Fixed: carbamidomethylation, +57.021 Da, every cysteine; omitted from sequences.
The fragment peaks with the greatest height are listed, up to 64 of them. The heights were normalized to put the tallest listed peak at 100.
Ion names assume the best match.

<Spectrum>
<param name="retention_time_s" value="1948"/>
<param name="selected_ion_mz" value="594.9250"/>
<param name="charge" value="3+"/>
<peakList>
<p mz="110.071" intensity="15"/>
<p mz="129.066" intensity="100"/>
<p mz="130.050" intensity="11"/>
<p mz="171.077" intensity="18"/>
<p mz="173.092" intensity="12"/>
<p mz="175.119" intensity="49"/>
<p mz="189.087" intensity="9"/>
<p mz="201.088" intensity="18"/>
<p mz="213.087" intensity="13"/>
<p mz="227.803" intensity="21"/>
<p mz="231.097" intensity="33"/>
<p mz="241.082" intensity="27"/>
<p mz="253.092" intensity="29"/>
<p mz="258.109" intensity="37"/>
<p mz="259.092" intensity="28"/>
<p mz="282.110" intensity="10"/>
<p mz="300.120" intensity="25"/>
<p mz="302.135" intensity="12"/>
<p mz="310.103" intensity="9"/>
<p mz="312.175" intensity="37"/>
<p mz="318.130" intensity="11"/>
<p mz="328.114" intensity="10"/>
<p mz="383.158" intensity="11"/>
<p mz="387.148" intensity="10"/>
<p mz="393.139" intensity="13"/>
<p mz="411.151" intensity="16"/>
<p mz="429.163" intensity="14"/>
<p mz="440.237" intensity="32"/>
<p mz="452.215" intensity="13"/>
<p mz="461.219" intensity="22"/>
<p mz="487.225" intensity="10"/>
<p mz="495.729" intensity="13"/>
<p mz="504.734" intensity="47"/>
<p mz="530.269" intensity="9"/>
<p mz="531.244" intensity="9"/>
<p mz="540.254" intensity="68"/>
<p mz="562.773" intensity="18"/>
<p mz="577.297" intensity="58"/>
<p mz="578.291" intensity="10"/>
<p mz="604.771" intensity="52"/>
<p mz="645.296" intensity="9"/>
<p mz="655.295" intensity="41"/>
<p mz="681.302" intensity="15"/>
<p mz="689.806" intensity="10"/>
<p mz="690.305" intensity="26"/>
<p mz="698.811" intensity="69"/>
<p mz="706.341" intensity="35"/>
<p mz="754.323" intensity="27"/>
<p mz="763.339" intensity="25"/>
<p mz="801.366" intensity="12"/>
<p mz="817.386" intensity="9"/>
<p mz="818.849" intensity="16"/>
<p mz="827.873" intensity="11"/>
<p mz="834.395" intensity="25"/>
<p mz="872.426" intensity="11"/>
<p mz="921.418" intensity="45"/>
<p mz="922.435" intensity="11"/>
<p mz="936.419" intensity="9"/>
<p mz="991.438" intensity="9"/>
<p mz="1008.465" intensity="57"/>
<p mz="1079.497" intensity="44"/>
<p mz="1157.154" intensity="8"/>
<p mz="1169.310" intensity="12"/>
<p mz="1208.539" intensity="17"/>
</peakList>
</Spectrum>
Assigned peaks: 110.071 immonium H, 129.066 b(2), 171.077 int(ST-H2O), 173.092 int(AE-CO), 175.119 y(1), 189.087 int(ST), 201.088 int(AE), 213.087 int(TE-H2O), 231.097 int(TE), 241.082 int(EE-H2O), 258.109 b(3), 259.092 int(EE), 300.120 int(EST-H2O), 302.135 int(TEA), 312.175 y(2), 318.130 int(EST), 387.148 b(4), 440.237 y(3), 452.215 y(7)-H2O^2+, 461.219 y(7)^2+, 495.729 y(8)-H2O^2+, 504.734 y(8)^2+, 531.244 y(9)-H2O^2+, 540.254 y(9)^2+, 577.297 y(4), 604.771 y(10)^2+, 655.295 y(11)^2+, 689.806 y(12)-H2O^2+, 690.305 y(12)-NH3^2+, 698.811 y(12)^2+, 706.341 y(5), 754.323 y(13)-H2O^2+, 763.339 y(13)^2+, 818.849 y(14)-H2O^2+, 834.395 y(6), 921.418 y(7), 991.438 y(8)-NH3, 1008.465 y(8), 1079.497 y(9), 1208.539 y(10)
Proposed sequence: GAEESTEASSQEHQHR
How sure: 0.99
Modified residues: none
Elemental formula: C69H107N25O31
Mass error: -1.9 ppm
Backbone bonds with an ion: 14 of 15
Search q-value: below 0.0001
Protein: Coiled-coil domain-containing protein R3HCC1L (R3hcc1l, Q8BJM3)
Species: Mus musculus
Neutral mass: 1781.753 Da
Order taken from the database: G1-A2

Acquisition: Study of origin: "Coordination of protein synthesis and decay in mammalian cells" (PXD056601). Origin (species): Mus musculus. Cleaved with trypsin. Which instrument and fragmentation? Orbitrap Exploris 480 and HCD.